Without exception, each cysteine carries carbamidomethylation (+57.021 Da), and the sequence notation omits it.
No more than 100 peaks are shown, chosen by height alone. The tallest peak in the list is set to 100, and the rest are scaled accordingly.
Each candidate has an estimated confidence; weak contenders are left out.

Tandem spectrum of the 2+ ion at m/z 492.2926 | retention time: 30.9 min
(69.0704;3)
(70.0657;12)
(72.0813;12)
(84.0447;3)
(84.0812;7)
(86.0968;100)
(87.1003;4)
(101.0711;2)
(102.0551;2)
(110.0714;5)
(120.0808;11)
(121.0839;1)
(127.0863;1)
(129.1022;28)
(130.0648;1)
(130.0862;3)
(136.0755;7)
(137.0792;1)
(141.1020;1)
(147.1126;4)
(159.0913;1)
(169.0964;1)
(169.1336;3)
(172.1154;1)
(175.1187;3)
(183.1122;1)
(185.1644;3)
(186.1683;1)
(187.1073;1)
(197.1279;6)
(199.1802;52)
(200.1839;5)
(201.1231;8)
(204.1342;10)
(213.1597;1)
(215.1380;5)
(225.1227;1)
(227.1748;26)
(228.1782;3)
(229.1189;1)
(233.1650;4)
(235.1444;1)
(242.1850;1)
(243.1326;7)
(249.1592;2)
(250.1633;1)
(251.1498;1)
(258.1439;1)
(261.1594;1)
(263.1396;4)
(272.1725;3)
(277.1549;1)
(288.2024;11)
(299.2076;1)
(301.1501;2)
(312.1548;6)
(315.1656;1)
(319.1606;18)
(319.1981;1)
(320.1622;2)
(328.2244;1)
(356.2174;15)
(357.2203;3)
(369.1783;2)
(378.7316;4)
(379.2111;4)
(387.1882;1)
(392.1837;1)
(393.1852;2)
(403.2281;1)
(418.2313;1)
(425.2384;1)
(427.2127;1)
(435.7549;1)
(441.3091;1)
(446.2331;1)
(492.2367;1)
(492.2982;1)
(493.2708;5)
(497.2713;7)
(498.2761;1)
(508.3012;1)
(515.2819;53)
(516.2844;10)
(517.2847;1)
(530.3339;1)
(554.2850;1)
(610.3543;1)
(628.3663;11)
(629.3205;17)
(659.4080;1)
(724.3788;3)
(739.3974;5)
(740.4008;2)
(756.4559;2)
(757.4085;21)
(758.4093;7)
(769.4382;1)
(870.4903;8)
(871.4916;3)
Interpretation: ILEIPVN(deam)GK (prob. 99%)
Modified residues: deamidation on N7 | Elemental formula: C45H78N10O14 | Calculated mass: 982.5699 Da | Matched intensity: 77%
Annotated peaks:
y1 147.1126
y2 204.1342
y3 319.1606
y4 418.2313
y5 515.2819
y5 2+ 258.1439
y6 628.3663
y7 757.4085
y7 2+ 379.2111
y8 870.4903
b2 227.1748
b3 356.2174
y1-H2O 129.1022
y1-NH3 130.0862
y2-NH3 187.1073
y3-H2O 301.1501
y7-H2O 739.3974
a2 199.1802
a3 328.2244
PV-CO internal 169.1336
PV internal 197.1279
LE-CO internal 215.1380
LE-H2O internal 225.1227
LE internal 243.1326
PVN(deam) internal 312.1548
PVN(deam)G internal 369.1783
IPVN(deam) internal 425.2384
P immonium 70.0657
V immonium 72.0813
E-H2O immonium 84.0447
K-NH3 immonium 84.0812
L/I immonium 86.0968
E immonium 102.0551
L/I immonium isotope 87.1003
a2 isotope 200.1839
b2 isotope 228.1782
y3 isotope 320.1622
b3 isotope 357.2203
y5 isotope 516.2844
y5 2nd isotope 517.2847
y7-H2O isotope 740.4008
y7 isotope 758.4093
y8 isotope 871.4916

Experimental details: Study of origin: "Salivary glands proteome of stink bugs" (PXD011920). Conditions of this sample: material: salivary glands (mature females); extract: soluble protein, trypsin digest. The peptides come from proteins digested with trypsin. Data were collected on Q Exactive Plus.